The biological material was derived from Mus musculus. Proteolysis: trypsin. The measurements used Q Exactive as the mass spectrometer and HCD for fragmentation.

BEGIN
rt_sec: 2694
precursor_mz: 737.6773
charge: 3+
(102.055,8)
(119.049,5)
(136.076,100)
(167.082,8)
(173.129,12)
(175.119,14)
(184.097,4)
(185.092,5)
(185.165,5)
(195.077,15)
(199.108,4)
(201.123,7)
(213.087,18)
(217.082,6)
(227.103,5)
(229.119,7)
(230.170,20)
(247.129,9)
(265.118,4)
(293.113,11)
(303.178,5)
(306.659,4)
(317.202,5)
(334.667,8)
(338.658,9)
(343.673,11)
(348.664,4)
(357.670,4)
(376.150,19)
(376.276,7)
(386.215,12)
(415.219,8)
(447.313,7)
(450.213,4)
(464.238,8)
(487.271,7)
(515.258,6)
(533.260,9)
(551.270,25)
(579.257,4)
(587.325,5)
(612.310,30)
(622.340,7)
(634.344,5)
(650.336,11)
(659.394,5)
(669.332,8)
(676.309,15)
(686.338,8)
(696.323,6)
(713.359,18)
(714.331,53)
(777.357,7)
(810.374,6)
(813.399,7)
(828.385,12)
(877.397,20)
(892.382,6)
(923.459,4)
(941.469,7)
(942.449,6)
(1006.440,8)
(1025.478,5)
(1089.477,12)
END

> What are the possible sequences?
[TMT6plex]-SM[Oxidation]SYYETVLDTPEM[Oxidation]QR
Confidence: 99%

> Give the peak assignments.
175.119 y1, 303.178 y2, 450.213 y3, 579.257 y4, 676.309 y5, 338.658 y5++, 777.357 y6, 892.382 y7, 317.202 b1, 464.238 b2, 551.270 b3, 714.331 b4, 877.397 b5, 1006.440 b6, 386.215 y3-CH4SO, 515.258 y4-CH4SO, 612.310 y5-CH4SO, 306.659 y5-CH4SO++, 713.359 y6-CH4SO, 828.385 y7-CH4SO, 941.469 y8-CH4SO, 487.271 b3-CH4SO, 533.260 b3-H2O, 650.336 b4-CH4SO, 696.323 b4-H2O, 813.399 b5-CH4SO, 1089.477 b7-H2O, 686.338 a4, 173.129 int TV-CO, 199.108 int TP, 201.123 int TV, 217.082 int DT, 227.103 int PE, 229.119 int LD, 265.118 int YE-CO, 293.113 int YE, 102.055 immonium E, 136.076 immonium Y, 230.170 cleaved tag

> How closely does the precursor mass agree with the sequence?
Against the calculated m/z of 737.6764, the error is +1.2 ppm.

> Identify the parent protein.
Nebulin (Neb, A0A571BF58), residues 6850 to 6865 (other genes whose proteins hold it: 1).

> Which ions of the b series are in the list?
b1, b2, b3, b4, b5 and b6.

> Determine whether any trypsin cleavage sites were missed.
None present.